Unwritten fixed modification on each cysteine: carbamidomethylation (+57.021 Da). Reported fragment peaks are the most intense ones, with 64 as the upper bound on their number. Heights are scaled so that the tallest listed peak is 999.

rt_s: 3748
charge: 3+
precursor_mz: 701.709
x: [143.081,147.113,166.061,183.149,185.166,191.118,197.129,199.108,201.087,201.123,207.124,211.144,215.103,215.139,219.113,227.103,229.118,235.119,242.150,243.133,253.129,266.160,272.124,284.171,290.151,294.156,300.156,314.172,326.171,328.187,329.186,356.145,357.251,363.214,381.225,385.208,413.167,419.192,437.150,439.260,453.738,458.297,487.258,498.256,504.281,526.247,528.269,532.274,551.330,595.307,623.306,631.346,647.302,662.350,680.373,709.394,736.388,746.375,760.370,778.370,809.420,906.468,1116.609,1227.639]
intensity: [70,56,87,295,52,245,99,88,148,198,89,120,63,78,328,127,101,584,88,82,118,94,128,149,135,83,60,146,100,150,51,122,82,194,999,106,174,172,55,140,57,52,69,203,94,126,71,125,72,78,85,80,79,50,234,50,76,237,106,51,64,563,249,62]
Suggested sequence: FAAELVDIQPLPEEGIPHK
Match probability: 0.99
Molecular formula: C97H151N23O29
Monoisotopic mass: 2102.1048 Da
Explained intensity: 81%
Protein: Lysine--tRNA ligase (MMYC01_200066, A0A150ASN7)
Protein's organism: Madurella mycetomatis
Order taken from the database: F1-A2, I8-Q9, P10-L11, G15-I16
Peak identities: 381.225 is y3, 235.119 is PH internal, 906.468 is y8, 219.113 is b2, 183.149 is PL-CO internal, 1116.609 is y10, 191.118 is y3 2+, 746.375 is b7, 680.373 is y6, 201.123 is DI-CO internal, 363.214 is y3-H2O, 413.167 is PEEG internal, 419.192 is b4, 328.187 is LVD internal, 284.171 is y2, 201.087 is AE internal, 314.172 is AEL internal, 290.151 is b3, 272.124 is AAE internal, 227.103 is PE internal, 526.247 is PEEGI internal, 532.274 is b5, 356.145 is PEE internal, 211.144 is PL internal, 385.208 is AAEL internal, 229.118 is DI internal, 266.160 is y2-H2O, 504.281 is a5, 207.124 is PH-CO internal, 199.108 is PE-CO internal, 242.150 is IQ internal, 623.306 is PLPEEG internal, 243.133 is EL internal, 631.346 is b6, 215.139 is EL-CO internal, 551.330 is y5, 143.081 is AA internal, 809.420 is y7, 215.103 is VD internal, 1227.639 is y11-NH3, 300.156 is EGI internal, 453.738 is y8 2+, 147.113 is y1

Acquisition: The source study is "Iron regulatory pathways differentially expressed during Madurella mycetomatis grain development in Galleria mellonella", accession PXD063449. The sample was sourced from Madurella mycetomatis. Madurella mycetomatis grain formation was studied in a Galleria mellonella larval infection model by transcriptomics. Sample details: strain: MM55; material: mycelia; treatment: iron limitation; time: 7 days; medium: iron-deplete yeast nitrogen base with glucose and glutamine, pH 6.5; extract: SDS lysate, FASP tryptic digest. Digestion protease: trypsin. The peptide ions were fragmented by HCD; the mass spectrometer was Q Exactive.